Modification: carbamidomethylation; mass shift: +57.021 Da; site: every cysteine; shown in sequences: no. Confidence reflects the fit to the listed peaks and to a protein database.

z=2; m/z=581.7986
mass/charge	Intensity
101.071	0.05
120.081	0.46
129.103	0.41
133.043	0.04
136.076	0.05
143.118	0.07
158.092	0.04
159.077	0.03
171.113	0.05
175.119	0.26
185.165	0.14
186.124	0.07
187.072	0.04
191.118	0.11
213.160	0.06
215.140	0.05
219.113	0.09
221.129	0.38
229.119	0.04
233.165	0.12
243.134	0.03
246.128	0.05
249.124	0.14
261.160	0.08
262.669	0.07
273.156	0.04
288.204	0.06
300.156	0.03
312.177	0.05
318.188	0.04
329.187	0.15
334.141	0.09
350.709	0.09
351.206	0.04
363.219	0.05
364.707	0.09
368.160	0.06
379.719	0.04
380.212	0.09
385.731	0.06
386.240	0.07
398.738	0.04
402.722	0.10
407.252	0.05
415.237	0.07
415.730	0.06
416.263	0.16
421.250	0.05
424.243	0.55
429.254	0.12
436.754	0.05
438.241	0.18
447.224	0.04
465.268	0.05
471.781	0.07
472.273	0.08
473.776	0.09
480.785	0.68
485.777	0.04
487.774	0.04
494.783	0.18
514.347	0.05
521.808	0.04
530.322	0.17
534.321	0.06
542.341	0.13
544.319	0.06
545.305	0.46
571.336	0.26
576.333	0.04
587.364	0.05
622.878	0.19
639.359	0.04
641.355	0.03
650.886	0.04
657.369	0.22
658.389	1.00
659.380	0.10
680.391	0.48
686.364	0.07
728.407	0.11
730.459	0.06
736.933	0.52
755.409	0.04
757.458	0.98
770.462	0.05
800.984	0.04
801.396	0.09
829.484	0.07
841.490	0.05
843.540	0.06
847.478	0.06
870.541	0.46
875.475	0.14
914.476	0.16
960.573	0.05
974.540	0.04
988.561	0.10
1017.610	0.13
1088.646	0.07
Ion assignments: F immonium at 120.081; y1-17 at 158.092; y1 at 175.119; a2 at 221.129; b2 at 249.124; y4 at 571.336; y5 at 686.364; y6 at 801.396; y7 at 914.476
Putative peptide: TFLDDPIWR (good)
Elemental formula: C55H79N13O15
Calculated mass: 1161.5819 Da
Protein: Cytoplasmic FMR1-interacting protein 1 (Cyfip1, Q7TMB8)

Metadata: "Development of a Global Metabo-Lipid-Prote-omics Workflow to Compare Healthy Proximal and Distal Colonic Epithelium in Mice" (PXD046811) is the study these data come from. The sample derives from Mus musculus. Sample details: genotype: wild type; health: healthy. The peptides result from digestion with trypsin. Precursors were fragmented using HCD; instrument: Q Exactive HF-X.